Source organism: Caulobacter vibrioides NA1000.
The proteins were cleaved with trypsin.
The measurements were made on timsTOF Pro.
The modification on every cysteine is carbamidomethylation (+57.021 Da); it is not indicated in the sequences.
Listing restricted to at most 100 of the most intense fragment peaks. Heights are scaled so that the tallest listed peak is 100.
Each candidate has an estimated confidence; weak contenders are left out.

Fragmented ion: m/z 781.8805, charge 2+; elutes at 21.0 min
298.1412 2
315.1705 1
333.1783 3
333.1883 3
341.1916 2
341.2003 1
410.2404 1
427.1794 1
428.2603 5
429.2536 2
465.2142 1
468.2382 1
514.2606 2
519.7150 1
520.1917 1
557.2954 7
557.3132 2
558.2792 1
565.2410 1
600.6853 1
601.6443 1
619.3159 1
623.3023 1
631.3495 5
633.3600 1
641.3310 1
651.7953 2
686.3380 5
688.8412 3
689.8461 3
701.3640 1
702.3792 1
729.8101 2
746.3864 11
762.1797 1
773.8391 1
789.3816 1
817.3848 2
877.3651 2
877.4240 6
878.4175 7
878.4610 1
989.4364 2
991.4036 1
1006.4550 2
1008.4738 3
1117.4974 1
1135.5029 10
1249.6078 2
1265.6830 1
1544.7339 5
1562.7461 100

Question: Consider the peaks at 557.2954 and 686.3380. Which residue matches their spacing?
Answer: The two peaks differ by 129.0426; this matches glutamate (E), residue mass 129.0426.

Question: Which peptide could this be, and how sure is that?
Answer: ADKLEEMN(+0.98)GQISAR [almost certain, 98%]

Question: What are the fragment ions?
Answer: b3-NH3 (298.1412) | b3 (315.1705) | y3 (333.1883) | b4-H2O (410.2404) | y4-H2O (428.2603) | y4-NH3 (429.2536) | b5 (557.2954) | y6 (631.3495) | b6 (686.3380) | y12^2 (688.8412) | y7 (746.3864) | a7 (789.3816) | b7 (817.3848) | y8 (877.4240) | b9 (989.4364) | y9 (1006.4550) | b10 (1117.4974) | y10 (1135.5029) | p (1562.7461)

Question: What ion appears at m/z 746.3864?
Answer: m/z 746.3864 is identified as y7, representing the last 7 residues (NGQISAR), charge 1+.

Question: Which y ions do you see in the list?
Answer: y3, y6, y7, y8, y9, y10 and y12.